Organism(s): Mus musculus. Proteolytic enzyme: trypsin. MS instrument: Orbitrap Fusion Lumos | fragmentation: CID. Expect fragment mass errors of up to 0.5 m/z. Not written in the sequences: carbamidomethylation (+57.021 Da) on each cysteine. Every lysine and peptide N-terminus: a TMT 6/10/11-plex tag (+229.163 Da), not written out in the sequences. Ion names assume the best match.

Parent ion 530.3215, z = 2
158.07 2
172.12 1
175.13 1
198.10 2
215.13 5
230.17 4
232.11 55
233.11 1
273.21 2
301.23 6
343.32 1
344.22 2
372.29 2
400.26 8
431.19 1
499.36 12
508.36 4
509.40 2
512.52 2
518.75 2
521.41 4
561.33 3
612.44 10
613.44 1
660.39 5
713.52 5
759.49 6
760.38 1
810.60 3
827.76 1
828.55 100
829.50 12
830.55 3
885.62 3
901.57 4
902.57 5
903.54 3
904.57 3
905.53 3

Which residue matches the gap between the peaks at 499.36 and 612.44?
Gap 113.08: leucine or isoleucine (L/I), residue mass 113.08.

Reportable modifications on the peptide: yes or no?
No.

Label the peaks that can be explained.
mz,ion
175.13,y_1 +R
232.11,y_2 +G
561.33,y_5 +ITD
660.39,y_6 +V
759.49,y_7 +V
301.23,b_1 +A
400.26,b_2 +V
499.36,b_3 +V
612.44,b_4 +I
713.52,b_5 +T
828.55,b_6 +D
885.62,b_7 +G
215.13,y_2-NH3
810.60,b_6-H2O
273.21,a_1
372.29,a_2
521.41,prec-H2O++
613.44,b_4 isotope
760.38,y_7 isotope
829.50,b_6 isotope

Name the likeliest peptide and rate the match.
AVVITDGR
Certainty: 99%
Not ruled out: none close

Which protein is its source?
Collagen alpha-2(VI) chain (Col6a2, Q02788), residues 742 to 749.

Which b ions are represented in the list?
b1, b2, b3, b4, b5, b6 and b7.

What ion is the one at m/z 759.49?
m/z 759.49 is labelled y_7, which refers to the last 7 residues (VVITDGR), charge 1+.

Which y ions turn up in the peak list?
y1, y2, y5, y6 and y7.